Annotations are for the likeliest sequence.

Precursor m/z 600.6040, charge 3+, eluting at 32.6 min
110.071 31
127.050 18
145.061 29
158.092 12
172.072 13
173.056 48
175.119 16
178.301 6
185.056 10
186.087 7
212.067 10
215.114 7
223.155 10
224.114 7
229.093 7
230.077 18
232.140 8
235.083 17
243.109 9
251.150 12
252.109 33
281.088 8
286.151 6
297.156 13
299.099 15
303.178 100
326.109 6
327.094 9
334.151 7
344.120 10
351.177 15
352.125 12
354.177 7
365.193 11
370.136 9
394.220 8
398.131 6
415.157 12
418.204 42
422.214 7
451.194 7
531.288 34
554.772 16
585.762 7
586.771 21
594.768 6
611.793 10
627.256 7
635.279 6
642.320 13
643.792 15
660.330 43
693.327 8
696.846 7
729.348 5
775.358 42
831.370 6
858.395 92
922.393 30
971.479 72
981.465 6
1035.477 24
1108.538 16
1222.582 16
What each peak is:
175.119 → y1 +R
232.140 → y2 +G
303.178 → y3 +A
418.204 → y4 +D
531.288 → y5 +L
660.330 → y6 +E
775.358 → y7 +D
922.393 → y8 +M[Oxidation]
1035.477 → y9 +L
586.771 → y10²⁺ +H
643.792 → y11²⁺ +N
693.327 → y12²⁺ +V
173.056 → b2 +DG
230.077 → b3 +G
344.120 → b4 +N
415.157 → b5 +A
158.092 → y1-NH3
215.114 → y2-NH3
286.151 → y3-NH3
642.320 → y6-H2O
858.395 → y8-CH4SO
971.479 → y9-CH4SO
1108.538 → y10-CH4SO
554.772 → y10-CH4SO²⁺
1222.582 → y11-CH4SO
611.793 → y11-CH4SO²⁺
635.279 → y11-NH3²⁺
212.067 → b3-H2O
326.109 → b4-H2O
327.094 → b4-NH3
398.131 → b5-NH3
145.061 → a2
172.072 → GN internal
186.087 → NA internal
223.155 → HL-CO internal
224.114 → NH-CO internal
229.093 → GGN internal
243.109 → GNA internal
251.150 → HL internal
252.109 → NH internal
351.177 → VNH internal
365.193 → NHL internal
422.214 → AVNH internal
110.071 → immonium H
Interpretation: DGGNAVNHLM[Oxidation]DELDAGR
ID confidence: confident
Competing matches: none
Molecular formula: C71H114N24O29S | Theoretical neutral mass: 1798.7904 Da | Share of listed intensity explained: 84% | Backbone bonds with an ion: 15 of 16 | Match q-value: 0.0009 | Neutral mass: 1798.790 Da | Stretches of unproven order: D1-G2

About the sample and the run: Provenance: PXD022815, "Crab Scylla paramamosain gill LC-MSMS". The sample comes from Scylla paramamosain. enzyme=trypsin. For these measurements the instrument was Orbitrap Fusion Lumos and fragmentation was done by HCD.